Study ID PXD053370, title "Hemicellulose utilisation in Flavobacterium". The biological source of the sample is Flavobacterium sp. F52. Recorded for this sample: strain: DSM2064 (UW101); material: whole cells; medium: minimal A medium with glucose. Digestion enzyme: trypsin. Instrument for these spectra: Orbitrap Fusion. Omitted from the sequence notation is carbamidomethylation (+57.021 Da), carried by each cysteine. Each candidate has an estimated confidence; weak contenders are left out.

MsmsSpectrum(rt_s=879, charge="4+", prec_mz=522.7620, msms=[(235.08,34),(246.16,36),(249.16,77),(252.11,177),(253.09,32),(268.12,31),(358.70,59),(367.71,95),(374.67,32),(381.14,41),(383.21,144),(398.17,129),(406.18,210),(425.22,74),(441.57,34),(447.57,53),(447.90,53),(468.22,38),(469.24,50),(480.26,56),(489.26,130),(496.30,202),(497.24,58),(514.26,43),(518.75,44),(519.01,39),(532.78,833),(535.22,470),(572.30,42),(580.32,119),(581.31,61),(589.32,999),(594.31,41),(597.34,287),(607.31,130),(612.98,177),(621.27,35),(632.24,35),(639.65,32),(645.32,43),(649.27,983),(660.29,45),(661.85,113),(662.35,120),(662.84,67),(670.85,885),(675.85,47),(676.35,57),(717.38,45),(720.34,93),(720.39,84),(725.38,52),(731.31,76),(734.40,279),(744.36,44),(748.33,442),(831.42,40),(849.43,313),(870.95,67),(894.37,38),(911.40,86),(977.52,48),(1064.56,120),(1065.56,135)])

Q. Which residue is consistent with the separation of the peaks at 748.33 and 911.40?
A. A gap of 163.07 fits tyrosine (Y), residue mass 163.06.

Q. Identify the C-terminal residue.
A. Arginine (R)

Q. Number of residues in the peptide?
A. It contains 18 residues.

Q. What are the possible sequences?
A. HNPGENVYISKDHTLHAR
Confidence: 99%
Also possible: none in contention

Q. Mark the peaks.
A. 235.08 (b2-NH3) | 252.11 (b2) | 253.09 (int(DH)) | 268.12 (b5++) | 358.70 (y6-H2O++) | 367.71 (y6++) | 374.67 (b7++) | 383.21 (y3) | 398.17 (int(NPGE)) | 406.18 (b4) | 425.22 (y7++) | 447.57 (y11+++) | 447.90 (y11+++ isotope) | 468.22 (int(SKDH)) | 480.26 (y8-H2O++) | 489.26 (y8++) | 496.30 (y4) | 497.24 (int(PGENV)) | 532.78 (y9++) | 535.22 (b5) | 580.32 (y5-NH3) | 589.32 (y10++) | 597.34 (y5) | 612.98 (y16+++) | 621.27 (a6) | 632.24 (b6-NH3) | 649.27 (b6) | 660.29 (int(PGENVY)) | 661.85 (y11-H2O++) | 662.35 (y11-H2O++ isotope) | 670.85 (y11++) | 717.38 (y6-NH3) | 720.34 (a7) | 720.39 (y12++) | 731.31 (b7-NH3) | 734.40 (y6) | 748.33 (b7) | 831.42 (y7-H2O) | 849.43 (y7) | 894.37 (b8-NH3) | 911.40 (b8) | 977.52 (y8) | 1064.56 (y9) | 1065.56 (y9 isotope)